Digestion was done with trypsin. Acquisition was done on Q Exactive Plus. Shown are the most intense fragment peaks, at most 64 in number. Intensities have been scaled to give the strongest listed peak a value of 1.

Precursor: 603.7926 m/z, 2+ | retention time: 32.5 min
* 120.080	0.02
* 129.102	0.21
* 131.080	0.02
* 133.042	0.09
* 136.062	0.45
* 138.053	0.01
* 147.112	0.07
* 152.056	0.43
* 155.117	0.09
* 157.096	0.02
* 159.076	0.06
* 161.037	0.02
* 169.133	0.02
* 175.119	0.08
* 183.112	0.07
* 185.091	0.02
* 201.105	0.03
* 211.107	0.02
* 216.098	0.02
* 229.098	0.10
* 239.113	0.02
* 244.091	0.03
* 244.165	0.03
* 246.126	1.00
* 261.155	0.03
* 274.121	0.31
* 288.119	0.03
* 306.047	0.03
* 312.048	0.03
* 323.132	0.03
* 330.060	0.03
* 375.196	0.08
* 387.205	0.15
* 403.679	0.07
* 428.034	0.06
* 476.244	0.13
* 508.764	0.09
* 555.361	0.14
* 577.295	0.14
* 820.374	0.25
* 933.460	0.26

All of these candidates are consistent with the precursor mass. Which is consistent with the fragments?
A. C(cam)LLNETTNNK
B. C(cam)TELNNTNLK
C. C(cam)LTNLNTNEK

A: C(cam)LLNETTNNK. Matched ions (b and y): 9 for A, 1 for B and 3 for C.

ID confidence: 99%
Identified fragments: 129.10 y1-H2O | 133.04 a1 | 147.11 y1 | 216.10 int. TN | 244.09 int. NE | 246.13 a2 | 261.16 y2 | 274.12 b2 | 375.20 y3 | 387.21 b3 | 476.24 y4 | 577.30 y5 | 820.37 y7 | 933.46 y8